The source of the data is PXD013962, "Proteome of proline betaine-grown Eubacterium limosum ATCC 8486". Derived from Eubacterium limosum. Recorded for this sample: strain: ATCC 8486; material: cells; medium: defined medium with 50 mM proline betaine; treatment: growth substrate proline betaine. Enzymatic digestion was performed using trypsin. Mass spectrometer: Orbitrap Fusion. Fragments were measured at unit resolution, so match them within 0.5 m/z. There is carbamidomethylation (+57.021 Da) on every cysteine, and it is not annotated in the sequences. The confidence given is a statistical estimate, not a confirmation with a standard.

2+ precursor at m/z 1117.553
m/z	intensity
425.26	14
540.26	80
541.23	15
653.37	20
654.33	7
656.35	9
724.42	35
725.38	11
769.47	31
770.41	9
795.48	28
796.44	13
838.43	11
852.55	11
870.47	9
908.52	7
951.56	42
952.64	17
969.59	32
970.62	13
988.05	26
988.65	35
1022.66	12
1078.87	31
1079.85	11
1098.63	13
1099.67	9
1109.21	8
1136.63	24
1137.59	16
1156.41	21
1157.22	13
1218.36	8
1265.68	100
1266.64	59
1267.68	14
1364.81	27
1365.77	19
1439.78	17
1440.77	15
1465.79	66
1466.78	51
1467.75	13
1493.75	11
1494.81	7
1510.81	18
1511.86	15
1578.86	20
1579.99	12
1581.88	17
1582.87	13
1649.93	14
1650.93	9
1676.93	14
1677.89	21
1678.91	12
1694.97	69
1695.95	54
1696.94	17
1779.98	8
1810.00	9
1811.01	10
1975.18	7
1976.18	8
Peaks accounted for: 425.26 y3, 540.26 y4, 653.37 y5, 724.42 y6, 795.48 y7, 908.52 y8, 1022.66 y9, 1136.63 y10, 1265.68 y11, 1364.81 y12, 1465.79 y13, 1578.86 y14, 1649.93 y15, 1975.18 y18, 988.05 y18²⁺, 656.35 b6, 769.47 b7, 870.47 b8, 969.59 b9, 1098.63 b10, 1439.78 b13, 1510.81 b14, 1581.88 b15, 1694.97 b16, 1810.00 b17, 852.55 b8-H2O, 951.56 b9-H2O, 1493.75 b14-NH3, 1676.93 b16-H2O, 1677.89 b16-NH3, 541.23 y4 isotope, 654.33 y5 isotope, 725.38 y6 isotope, 770.41 b7 isotope, 796.44 y7 isotope, 952.64 b9-H2O isotope, 970.62 b9 isotope, 1099.67 b10 isotope, 1137.59 y10 isotope, 1266.64 y11 isotope, 1365.77 y12 isotope, 1440.77 b13 isotope, 1466.78 y13 isotope, 1494.81 b14-NH3 isotope, 1511.86 b14 isotope, 1579.99 y14 isotope, 1582.87 b15 isotope, 1650.93 y15 isotope, 1678.91 b16-NH3 isotope, 1695.95 b16 isotope, 1811.01 b17 isotope, 1976.18 y18 isotope
Suggested sequence: VCPVEAITVENNLAAIDYDK
Est. probability: 99%
Molecular formula: C97H156N24O34S; Intensity explained: 86%; Cleavages seen: 14 of 19; Species: Eubacterium limosum; Observed mass: 2233.091 Da; Order taken from the database: V1-C2, P3-E5, Y18-K20